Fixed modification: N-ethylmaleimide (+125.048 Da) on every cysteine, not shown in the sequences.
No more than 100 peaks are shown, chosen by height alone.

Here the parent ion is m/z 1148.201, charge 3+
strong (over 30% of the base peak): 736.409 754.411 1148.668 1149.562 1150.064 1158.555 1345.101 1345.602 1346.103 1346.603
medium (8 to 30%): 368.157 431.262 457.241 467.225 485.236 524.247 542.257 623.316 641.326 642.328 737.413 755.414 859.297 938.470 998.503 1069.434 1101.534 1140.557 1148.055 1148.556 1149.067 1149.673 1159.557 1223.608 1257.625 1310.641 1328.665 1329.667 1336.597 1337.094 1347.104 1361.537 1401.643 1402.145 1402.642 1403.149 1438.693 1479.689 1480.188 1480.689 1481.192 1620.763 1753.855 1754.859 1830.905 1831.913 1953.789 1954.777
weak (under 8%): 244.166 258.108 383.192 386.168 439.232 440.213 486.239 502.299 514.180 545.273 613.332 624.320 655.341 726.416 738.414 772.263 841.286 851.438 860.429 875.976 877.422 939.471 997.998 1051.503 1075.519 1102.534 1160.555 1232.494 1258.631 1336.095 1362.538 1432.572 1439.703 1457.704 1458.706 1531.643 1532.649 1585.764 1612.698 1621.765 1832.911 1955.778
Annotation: 258.108 -> b3 | 368.157 -> b5-H2O | 386.168 -> b5 | 431.262 -> y4 | 457.241 -> a6 | 467.225 -> b6-H2O | 485.236 -> b6 | 486.239 -> b6 13C | 502.299 -> y5 | 514.180 -> internal PGEDD | 524.247 -> b7-H2O | 542.257 -> b7 | 613.332 -> a8 | 623.316 -> b8-H2O | 624.320 -> b8-H2O 13C | 641.326 -> b8 | 642.328 -> b8 13C | 726.416 -> a9 | 736.409 -> y7 | 737.413 -> y7 13C | 738.414 -> y7 13C2 | 754.411 -> b9 | 755.414 -> b9 13C | 851.438 -> y8 | 938.470 -> y9 | 939.471 -> y9 13C | 1101.534 -> y10 | 1102.534 -> y10 13C | 1158.555 -> y11 | 1159.557 -> y11 13C | 1160.555 -> y11 13C2 | 1257.625 -> y12 | 1258.631 -> y12 13C | 1310.641 -> y13-H2O | 1328.665 -> y13 | 1329.667 -> y13 13C | 1336.095 -> y25-H2O++ | 1336.597 -> y25-H2O++ 13C | 1337.094 -> y25-H2O++ 13C2 | 1345.101 -> y25++ | 1345.602 -> y25++ 13C | 1346.103 -> y25++ 13C2 | 1346.603 -> y25++ 13C3 | 1401.643 -> y26++ | 1402.145 -> y26++ 13C | 1402.642 -> y26++ 13C2 | 1403.149 -> y26++ 13C3 | 1457.704 -> y14 | 1458.706 -> y14 13C | 1479.689 -> y28++ | 1480.188 -> y28++ 13C | 1480.689 -> y28++ 13C2 | 1481.192 -> y28++ 13C3 | 1612.698 -> b17 | 1620.763 -> y15 | 1621.765 -> y15 13C | 1830.905 -> y17 | 1831.913 -> y17 13C | 1832.911 -> y17 13C2
Sequences that fit:
- EGAAGVGVIPGEDDEESPIYEAVGYSDPHANLGK, 99%
Formula: C149H224N38O56; Theoretical neutral mass: 3441.5848 Da; Explained intensity: 67%

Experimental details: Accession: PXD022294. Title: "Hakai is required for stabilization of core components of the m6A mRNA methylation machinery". The material is from Drosophila melanogaster. Recorded for this sample: strain: S2R+; material: cells; genotype: control knockdown (lacZ dsRNA). Proteolytic enzyme: trypsin. Fragmentation: HCD; instrument: Q Exactive Plus.